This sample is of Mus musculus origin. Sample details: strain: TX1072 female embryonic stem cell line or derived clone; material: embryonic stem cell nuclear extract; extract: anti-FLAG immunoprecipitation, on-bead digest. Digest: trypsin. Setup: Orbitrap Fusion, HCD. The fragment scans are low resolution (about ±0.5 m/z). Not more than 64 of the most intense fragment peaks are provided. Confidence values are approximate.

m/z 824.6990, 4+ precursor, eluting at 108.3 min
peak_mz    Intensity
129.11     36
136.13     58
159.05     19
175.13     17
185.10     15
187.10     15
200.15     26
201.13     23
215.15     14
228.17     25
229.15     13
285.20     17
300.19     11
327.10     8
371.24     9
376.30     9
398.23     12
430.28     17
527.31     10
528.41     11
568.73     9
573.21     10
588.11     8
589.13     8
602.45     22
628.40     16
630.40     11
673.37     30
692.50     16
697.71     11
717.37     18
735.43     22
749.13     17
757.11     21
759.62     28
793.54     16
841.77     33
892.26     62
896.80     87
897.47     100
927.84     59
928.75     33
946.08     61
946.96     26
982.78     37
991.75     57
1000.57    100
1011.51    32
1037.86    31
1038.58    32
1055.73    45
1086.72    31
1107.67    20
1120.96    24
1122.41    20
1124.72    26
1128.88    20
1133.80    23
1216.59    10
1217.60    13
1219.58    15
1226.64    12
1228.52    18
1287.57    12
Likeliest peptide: NLGIESQVDVMQQATNAILRGGTILAPTVSAK, highly likely, 90%
Mods: none
Error: +1.9 ppm
Intensity explained: 38%
Bonds covered: 15 of 31
Protein: Probable ATP-dependent RNA helicase DDX46 (Ddx46, Q569Z5)
Protein positions: 864-895
Species: Mus musculus
Peak labels: 129.11 is y1-18, 200.15 is a2 or y2-18, 228.17 is b2, 285.20 is b3, 398.23 is b4, 527.31 is b5, 602.45 is y6, 673.37 is y7, 692.50 is y14^2, 749.13 is y15^2, 841.77 is y17^2, 892.26 is y18^2, 927.84 is y19^2, 991.75 is y20^2, 1000.57 is y10, 1038.58 is b10-17, 1055.73 is y21^2 or b10, 1120.96 is y22^2, 1228.52 is y24^2